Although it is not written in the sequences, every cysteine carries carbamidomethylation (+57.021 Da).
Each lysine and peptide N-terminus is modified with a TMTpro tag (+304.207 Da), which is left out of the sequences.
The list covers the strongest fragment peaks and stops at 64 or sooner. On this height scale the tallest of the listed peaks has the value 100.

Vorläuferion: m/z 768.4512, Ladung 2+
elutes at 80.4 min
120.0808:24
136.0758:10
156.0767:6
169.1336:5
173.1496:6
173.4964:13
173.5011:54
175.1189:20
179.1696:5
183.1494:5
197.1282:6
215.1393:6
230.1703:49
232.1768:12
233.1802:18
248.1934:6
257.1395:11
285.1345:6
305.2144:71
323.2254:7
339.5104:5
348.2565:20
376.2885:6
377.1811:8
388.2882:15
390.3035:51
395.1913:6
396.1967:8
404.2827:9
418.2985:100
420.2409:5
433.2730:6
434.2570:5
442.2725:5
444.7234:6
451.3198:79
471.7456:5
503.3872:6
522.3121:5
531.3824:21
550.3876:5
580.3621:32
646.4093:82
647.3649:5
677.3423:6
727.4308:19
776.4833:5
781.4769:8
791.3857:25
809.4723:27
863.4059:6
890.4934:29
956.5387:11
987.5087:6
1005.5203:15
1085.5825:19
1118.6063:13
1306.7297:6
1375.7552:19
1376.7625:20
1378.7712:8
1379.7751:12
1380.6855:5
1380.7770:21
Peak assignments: 451.3198 y1 +K; 580.3621 y2 +E; 727.4308 y3 +F; 890.4934 y4 +Y; 1005.5203 y5 +D; 1118.6063 y6 +I; 418.2985 b1 +I; 531.3824 b2 +I; 646.4093 b3 +D; 809.4723 b4 +Y; 956.5387 b5 +F; 1085.5825 b6 +E; 987.5087 y5-H2O; 390.3035 a1; 503.3872 a2; 781.4769 a4; 120.0808 Imm-F; 136.0758 Imm-Y; 305.2144 intact tag
Candidate sequences:
#1 IIDYFEK (high, 85%)
#2 LIDYFEK (very low, 15%)
The sequence fits with Ile and with Leu.
Formula: C61[13C]14H116N10[15N]4O19
Share of listed intensity explained: 56%
Backbone bonds with an ion: 6 of 6
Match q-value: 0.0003
Residues the ladder does not order: none

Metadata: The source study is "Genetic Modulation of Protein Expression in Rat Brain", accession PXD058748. Species: Rattus norvegicus. Sample conditions: material: whole brain. Protease for the digest: trypsin. The fragmentation method was HCD, and the measurements were made on Orbitrap Fusion.